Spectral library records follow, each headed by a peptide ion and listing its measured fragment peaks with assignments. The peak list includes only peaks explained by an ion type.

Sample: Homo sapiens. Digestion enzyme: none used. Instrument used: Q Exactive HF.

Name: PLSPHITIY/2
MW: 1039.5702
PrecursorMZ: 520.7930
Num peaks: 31
86.0966 100 immonium L/I
110.0711 13 immonium H
136.0752 18 immonium Y
173.1277 24 internal-LS-CO
182.0805 37 y1
183.1486 80 a2
187.1434 31 internal-IT-CO
201.1227 6 internal-LS
211.1431 29 b2
215.1385 16 internal-IT
223.1537 7 internal-HI-CO
235.1176 21 internal-PH
251.1485 11 internal-HI
266.6465 16 b5++
295.1637 11 y2
298.1755 11 b3
304.1393 5 internal-SPH-H2O
322.1493 11 internal-SPH
323.1889 19 b6++
348.2007 6 internal-PHI
364.7065 56 b7-H2O++
373.7124 38 b7++
435.2321 11 internal-LSPH
449.2471 6 internal-PHIT
532.2859 30 b5
617.3717 5 a6
645.3702 7 b6
646.3556 7 y5
728.4065 11 b7-H2O
746.4101 10 b7
830.4330 5 y7
Estimated probability: 99%